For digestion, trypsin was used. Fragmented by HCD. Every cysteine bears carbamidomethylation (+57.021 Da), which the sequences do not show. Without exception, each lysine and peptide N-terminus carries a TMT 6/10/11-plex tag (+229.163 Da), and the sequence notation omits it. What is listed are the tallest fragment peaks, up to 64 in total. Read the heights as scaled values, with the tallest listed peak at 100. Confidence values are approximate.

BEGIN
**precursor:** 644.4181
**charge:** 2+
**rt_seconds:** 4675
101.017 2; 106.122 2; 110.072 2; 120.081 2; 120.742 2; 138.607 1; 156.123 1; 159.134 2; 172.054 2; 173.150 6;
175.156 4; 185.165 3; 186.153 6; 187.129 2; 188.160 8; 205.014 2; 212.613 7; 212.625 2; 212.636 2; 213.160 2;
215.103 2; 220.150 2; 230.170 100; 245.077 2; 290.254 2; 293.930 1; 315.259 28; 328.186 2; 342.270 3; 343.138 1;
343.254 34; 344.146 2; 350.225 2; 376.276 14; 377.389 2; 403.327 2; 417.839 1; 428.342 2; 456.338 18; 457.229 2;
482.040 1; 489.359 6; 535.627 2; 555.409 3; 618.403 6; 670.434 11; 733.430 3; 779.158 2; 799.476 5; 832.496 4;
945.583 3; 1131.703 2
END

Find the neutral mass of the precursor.
Evaluating 2 × (m/z − 1.00728) gives 1286.822 Da.

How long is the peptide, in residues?
Residues: 7.

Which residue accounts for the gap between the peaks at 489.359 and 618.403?
Taking the difference yields 129.044, in agreement with glutamate (E), residue mass 129.043.

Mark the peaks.
230.170: intact tag; 343.254: b1; 315.259: a1; 456.338: b2; 376.276: y1; 670.434: b4; 618.403: y3; 489.359: y2; 799.476: b5; 832.496: y5; 555.409: b3; 945.583: y6; 733.430: y4; 185.165: int IV-CO; 428.342: a2; 213.160: int IV; 328.186: int IVD; 245.077: int DE; 344.146: int VDE; 215.103: int VD; 457.229: int IVDE

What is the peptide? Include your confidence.
* IIVDELK 99%